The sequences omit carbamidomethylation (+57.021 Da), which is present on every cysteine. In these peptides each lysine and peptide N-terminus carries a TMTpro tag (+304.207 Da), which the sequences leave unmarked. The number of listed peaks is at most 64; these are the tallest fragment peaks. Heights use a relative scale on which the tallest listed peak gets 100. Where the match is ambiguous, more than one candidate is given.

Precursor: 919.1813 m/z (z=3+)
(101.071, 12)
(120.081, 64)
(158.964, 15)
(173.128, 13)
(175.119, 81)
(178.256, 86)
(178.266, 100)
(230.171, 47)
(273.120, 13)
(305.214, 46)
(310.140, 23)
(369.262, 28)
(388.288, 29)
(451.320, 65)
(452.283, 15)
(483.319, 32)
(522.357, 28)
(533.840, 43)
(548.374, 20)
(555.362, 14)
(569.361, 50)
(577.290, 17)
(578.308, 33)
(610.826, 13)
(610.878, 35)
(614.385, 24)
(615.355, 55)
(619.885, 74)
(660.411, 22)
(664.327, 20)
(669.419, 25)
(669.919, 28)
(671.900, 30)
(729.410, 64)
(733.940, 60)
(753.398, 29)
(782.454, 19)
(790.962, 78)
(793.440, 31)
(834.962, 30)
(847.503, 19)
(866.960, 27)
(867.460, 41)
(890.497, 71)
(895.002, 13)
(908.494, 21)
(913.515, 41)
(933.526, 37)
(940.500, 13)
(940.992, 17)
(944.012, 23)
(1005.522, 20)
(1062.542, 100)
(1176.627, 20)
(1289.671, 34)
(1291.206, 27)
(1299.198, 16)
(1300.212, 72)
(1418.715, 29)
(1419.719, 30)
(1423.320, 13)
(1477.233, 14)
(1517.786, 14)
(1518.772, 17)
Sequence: KVETATVENIGDLLSSSIDR (very strong, 99%)
Modifications: only the fixed ones; Chemical formula: C106[13C]14H205N27[15N]4O41; Mass error: -1.4 ppm; Bond coverage: 14 of 19; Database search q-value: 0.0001; Protein: Isoform 2 of Inhibitor of nuclear factor kappa-B kinase-interacting protein (Ikbip, Q9DBZ1-2); Position in protein: 202-221
Assigned peaks:
(101.071, 12) <unassigned>
(120.081, 64) <unassigned>
(158.964, 15) <unassigned>
(173.128, 13) <unassigned>
(175.119, 81) <y1>
(178.256, 86) <unassigned>
(178.266, 100) <unassigned>
(230.171, 47) <unassigned>
(273.120, 13) <y2-NH3>
(305.214, 46) <whole tag>
(310.140, 23) <unassigned>
(369.262, 28) <b1(2+)>
(388.288, 29) <unassigned>
(451.320, 65) <unassigned>
(452.283, 15) <unassigned>
(483.319, 32) <b3(2+)>
(522.357, 28) <unassigned>
(533.840, 43) <b4(2+)>
(548.374, 20) <unassigned>
(555.362, 14) <unassigned>
(569.361, 50) <b5(2+)>
(577.290, 17) <y5>
(578.308, 33) <unassigned>
(610.826, 13) <unassigned>
(610.878, 35) <b6-H2O(2+)>
(614.385, 24) <unassigned>
(615.355, 55) <unassigned>
(619.885, 74) <b6(2+)>
(660.411, 22) <b7-H2O(2+)>
(664.327, 20) <y6>
(669.419, 25) <b7(2+)>
(669.919, 28) <b7(2+) 13C>
(671.900, 30) <unassigned>
(729.410, 64) <unassigned>
(733.940, 60) <b8(2+)>
(753.398, 29) <unassigned>
(782.454, 19) <b9-NH3(2+)>
(790.962, 78) <b9(2+)>
(793.440, 31) <unassigned>
(834.962, 30) <unassigned>
(847.503, 19) <b10(2+)>
(866.960, 27) <unassigned>
(867.460, 41) <unassigned>
(890.497, 71) <y8>
(895.002, 13) <unassigned>
(908.494, 21) <unassigned>
(913.515, 41) <prec-NH3(3+)>
(933.526, 37) <b12(2+)>
(940.500, 13) <unassigned>
(940.992, 17) <unassigned>
(944.012, 23) <unassigned>
(1005.522, 20) <y9>
(1062.542, 100) <y10>
(1176.627, 20) <unassigned>
(1289.671, 34) <y12>
(1291.206, 27) <b19(2+)>
(1299.198, 16) <unassigned>
(1300.212, 72) <unassigned>
(1418.715, 29) <y13>
(1419.719, 30) <y13 13C>
(1423.320, 13) <unassigned>
(1477.233, 14) <unassigned>
(1517.786, 14) <y14>
(1518.772, 17) <unassigned>

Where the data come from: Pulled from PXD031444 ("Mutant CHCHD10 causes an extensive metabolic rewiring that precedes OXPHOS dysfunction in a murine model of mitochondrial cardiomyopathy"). This one is from Mus musculus. Sample details: material: heart. Peptides were generated by digestion with trypsin. How were the spectra acquired? On Orbitrap Fusion Lumos, using HCD.